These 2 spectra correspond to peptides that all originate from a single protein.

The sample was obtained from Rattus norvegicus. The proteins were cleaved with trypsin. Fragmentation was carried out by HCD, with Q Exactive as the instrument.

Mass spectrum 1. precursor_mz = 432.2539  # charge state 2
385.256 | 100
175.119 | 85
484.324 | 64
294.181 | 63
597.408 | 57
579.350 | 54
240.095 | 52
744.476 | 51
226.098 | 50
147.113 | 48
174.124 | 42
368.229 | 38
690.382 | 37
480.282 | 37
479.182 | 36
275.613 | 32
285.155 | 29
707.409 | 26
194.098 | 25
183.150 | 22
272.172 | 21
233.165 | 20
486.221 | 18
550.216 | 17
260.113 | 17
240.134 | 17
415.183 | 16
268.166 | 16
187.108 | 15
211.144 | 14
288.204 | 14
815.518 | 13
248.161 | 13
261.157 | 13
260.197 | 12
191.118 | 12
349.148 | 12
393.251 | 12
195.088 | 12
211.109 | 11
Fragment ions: y(1) at 147.11, b(2) at 285.16, y(2) at 294.18, y(3) at 393.25, y(4) at 480.28, y(5) at 579.35, y(6)-NH3 at 690.38, y(6) at 707.41
Candidate sequences: {"[Carbamidomethyl]-VQVSVFK": "fairly confident, 90%"}

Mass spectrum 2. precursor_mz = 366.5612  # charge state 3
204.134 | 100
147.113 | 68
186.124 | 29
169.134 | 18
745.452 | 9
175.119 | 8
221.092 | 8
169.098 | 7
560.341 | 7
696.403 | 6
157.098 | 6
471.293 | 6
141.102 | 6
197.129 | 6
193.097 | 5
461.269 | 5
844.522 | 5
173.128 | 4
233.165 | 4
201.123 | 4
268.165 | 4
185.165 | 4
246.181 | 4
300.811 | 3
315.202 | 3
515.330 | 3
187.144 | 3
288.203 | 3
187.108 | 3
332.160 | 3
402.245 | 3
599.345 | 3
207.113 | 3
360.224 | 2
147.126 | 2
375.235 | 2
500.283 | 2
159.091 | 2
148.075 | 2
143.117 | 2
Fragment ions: y(1) at 147.11, b(2) at 157.10, y(2) at 246.18, y(3) at 360.22, y(4) at 461.27, y(8)++ at 471.29, internal-K[Carbamidomethyl]VTN at 500.28, y(5) at 560.34, internal-PVK[Carbamidomethyl]VTN at 696.40, y(6) at 745.45, y(7) at 844.52
Candidate sequences: {"GVPVK[Carbamidomethyl]VTNVK": "fairly confident, 90%"}

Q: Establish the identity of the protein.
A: Argininosuccinate synthase (Ass1, P09034).

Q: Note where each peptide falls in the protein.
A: GVPVKVTNVK (230-239), VQVSVFK (349-355).

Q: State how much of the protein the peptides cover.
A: Coverage 4% (17/412 residues).